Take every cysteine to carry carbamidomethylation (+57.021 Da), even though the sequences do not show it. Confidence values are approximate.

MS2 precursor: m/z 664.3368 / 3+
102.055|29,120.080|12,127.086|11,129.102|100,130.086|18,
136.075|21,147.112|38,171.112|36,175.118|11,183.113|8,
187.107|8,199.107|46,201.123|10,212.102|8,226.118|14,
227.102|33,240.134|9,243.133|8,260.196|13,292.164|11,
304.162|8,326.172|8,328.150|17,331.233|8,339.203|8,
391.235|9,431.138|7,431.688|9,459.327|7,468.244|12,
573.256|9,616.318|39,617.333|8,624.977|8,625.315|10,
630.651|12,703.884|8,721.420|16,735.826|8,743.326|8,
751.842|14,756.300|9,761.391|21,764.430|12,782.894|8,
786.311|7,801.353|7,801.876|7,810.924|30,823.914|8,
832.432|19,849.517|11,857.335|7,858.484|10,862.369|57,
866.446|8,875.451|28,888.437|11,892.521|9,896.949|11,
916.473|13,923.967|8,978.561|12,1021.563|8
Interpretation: TPEVDDEALEK[Carbamyl]FDKALK (70%)
Matched peaks: 102.055 [imm. E] | 120.080 [imm. F] | 129.102 [y1-H2O] | 130.086 [y1-NH3] | 147.112 [y1] | 171.112 [a2] | 199.107 [b2] | 260.196 [y2] | 326.172 [int PEV] | 328.150 [b3] | 331.233 [y3] | 431.138 [int DDEA] | 459.327 [y4] | 630.651 [y16 3+] | 721.420 [y6] | 782.894 [y13 2+] | 786.311 [b7] | 823.914 [y14-NH3 2+] | 832.432 [y14 2+] | 888.437 [y15-NH3 2+] | 892.521 [y7] | 896.949 [y15 2+] | 1021.563 [y8]

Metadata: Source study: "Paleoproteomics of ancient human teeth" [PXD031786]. Sample origin: Homo sapiens. Sample details: material: ancient tooth. The enzyme used for digestion was trypsin. Instrument | Orbitrap Exploris 480.